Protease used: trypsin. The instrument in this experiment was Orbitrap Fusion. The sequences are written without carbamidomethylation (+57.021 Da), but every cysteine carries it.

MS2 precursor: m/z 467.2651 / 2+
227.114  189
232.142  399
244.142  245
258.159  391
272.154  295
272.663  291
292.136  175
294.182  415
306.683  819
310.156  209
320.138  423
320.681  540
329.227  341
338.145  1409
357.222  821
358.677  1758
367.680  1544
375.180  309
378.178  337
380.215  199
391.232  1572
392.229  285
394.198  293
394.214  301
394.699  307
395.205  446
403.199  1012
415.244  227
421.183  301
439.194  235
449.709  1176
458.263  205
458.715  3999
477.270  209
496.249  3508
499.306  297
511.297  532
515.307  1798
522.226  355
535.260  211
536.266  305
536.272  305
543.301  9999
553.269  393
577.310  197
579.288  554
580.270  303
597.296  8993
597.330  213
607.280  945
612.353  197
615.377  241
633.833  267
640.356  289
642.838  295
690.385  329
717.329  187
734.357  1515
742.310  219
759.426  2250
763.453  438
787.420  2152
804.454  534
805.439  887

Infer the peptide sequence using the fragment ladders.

Precursor (2+) at m/z 467.2651: neutral mass 932.516 Da.

Beginning at water plus a proton (19.018), read the y ions from the C-terminus:
y2 294.182: +275.164 = possibly F + K
y3 391.232: +97.050 = P
y4 577.310: +186.078 = W
Subtracting the last y ion from MH+: 356.21 = unidentified residues

b-ion series, N-terminus onward, starting at 1.007 (a proton):
b2 244.142: +243.135 = possibly D + K, or R + S
b3 357.222: +113.080 = L/I
b4 543.301: +186.079 = W
b5 640.356: +97.055 = P
b6 787.420: +147.064 = F
Taking water and the last b ion from MH+ leaves 128.09 = K

Sequence with mass gaps: (243.135 Da)LWPFK. Mass does not tell L from I, so L stands for either.

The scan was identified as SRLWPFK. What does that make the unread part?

- SR: calculated 243.133, observed 243.135
The whole peptide comes to 932.523 Da, against 932.516 measured.

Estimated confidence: 0.98
Annotated peaks: b4 at 543.301, a6 at 759.426, b6 at 787.420, a4 at 515.307, y3 at 391.232, b3 at 357.222, b5++ at 320.681, y2 at 294.182, a3 at 329.227, b6++ at 394.214, b4++ at 272.154, b5 at 640.356, b2 at 244.142, p-H2O++ at 458.263, y4 at 577.310, b2-NH3 at 227.114